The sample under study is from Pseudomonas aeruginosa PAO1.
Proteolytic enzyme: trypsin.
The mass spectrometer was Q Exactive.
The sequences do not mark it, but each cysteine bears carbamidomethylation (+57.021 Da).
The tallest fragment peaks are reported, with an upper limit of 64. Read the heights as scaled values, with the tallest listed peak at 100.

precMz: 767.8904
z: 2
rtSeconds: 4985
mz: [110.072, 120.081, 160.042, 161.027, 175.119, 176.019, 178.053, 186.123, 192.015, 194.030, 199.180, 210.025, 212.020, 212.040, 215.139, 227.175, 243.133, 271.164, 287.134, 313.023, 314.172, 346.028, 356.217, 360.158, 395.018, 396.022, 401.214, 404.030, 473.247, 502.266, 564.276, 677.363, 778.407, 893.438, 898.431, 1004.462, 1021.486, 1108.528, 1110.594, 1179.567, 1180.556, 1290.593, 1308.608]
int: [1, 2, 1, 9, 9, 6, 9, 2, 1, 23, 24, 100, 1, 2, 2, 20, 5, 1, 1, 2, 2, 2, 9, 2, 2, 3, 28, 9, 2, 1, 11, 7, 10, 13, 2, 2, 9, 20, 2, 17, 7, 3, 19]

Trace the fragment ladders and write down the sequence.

In neutral form, the 2+ precursor at m/z 767.8904 has a mass of 1533.766 Da.

From the C-terminus, the y series, with water plus one proton (19.018) as its origin:
y1 175.119: +156.101 = R
y3 401.214: +226.095 = possibly E + P (order not shown)
y4 564.276: +163.062 = Y
y5 677.363: +113.087 = L/I
y6 778.407: +101.044 = T
y7 893.438: +115.031 = D
y8 1021.486: +128.048 = Q
y9 1108.528: +87.042 = S
y10 1179.567: +71.039 = A
y11 1308.608: +129.041 = E
Remaining mass between the last y ion and MH+: 226.17 = tentatively L/I + L/I

b series, read from the N-terminus, beginning at a proton (1.007):
b2 227.175: +226.168 = tentatively L/I + L/I
b3 356.217: +129.042 = E

That gives (226.168 Da)EASQDTLY(226.095 Da)R; these steps do not settle the rest. Mass does not tell L from I, so L stands for either.

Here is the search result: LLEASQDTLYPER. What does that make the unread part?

LL accounts for the 226.168 gap (calc. 226.168).
PE accounts for the 226.095 gap (calc. 226.095).
The peptide's calculated mass is 1533.767 Da.

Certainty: 0.99
Assigned peaks:
| m/z | ion |
|---|---|
| 175.119 | y1 |
| 401.214 | y3 |
| 564.276 | y4 |
| 677.363 | y5 |
| 778.407 | y6 |
| 893.438 | y7 |
| 1021.486 | y8 |
| 1108.528 | y9 |
| 1179.567 | y10 |
| 1308.608 | y11 |
| 227.175 | b2 |
| 356.217 | b3 |
| 287.134 | y2-17 |
| 1004.462 | y8-17 |
| 1290.593 | y11-18 |
| 199.180 | a2 |
| 215.139 | internal TL |
| 243.133 | internal LE |
| 314.172 | internal LEA |